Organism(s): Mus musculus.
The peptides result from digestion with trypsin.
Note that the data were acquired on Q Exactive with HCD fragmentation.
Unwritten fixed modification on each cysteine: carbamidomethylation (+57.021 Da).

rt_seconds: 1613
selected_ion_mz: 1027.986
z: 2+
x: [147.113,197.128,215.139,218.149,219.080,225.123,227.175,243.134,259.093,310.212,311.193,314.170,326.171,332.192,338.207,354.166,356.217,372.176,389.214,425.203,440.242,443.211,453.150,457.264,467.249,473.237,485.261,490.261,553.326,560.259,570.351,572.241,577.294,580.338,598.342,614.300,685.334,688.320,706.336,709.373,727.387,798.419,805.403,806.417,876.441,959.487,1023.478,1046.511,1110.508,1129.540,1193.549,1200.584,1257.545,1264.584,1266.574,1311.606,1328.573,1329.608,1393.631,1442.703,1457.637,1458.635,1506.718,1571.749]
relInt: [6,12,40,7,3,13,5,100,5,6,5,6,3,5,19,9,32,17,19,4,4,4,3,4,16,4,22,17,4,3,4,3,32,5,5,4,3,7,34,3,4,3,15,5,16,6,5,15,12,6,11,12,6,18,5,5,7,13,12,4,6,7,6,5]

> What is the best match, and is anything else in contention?
ELLELEAM[Oxidation]SM[Oxidation]AVESTGNAK
P(correct): 99%
Lower-ranked matches: none in contention

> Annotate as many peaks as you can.
243.134 b2
215.139 a2
706.336 y7
577.294 y6
356.217 b3
485.261 b4
338.207 b3-H2O
389.214 y4
1264.584 y13-CH4SO
372.176 int(ELE)
490.261 y5
876.441 y9
467.249 b4-H2O
805.403 y8
1046.511 y11-CH4SO
225.123 b2-H2O
1393.631 y14-CH4SO
1110.508 y11
1193.549 y12-CH4SO
354.166 int(ELE-H2O)
1328.573 y13
688.320 y7-H2O
218.149 y2
1506.718 y15-CH4SO
314.170 int(LEA)
147.113 y1
1257.545 y12
227.175 int(LL)
332.192 y3
598.342 b5
580.338 b5-H2O
1023.478 y10
443.211 int(ELEA)
457.264 a4
727.387 b6
473.237 y5-NH3
570.351 a5
709.373 b6-H2O
798.419 b7
219.080 int(AM[Oxidation])
453.150 int(AM[Oxidation]SM[Oxidation])

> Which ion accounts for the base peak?
The signal at m/z 243.134 is annotated b2: the first 2 residues (EL), charge 1+.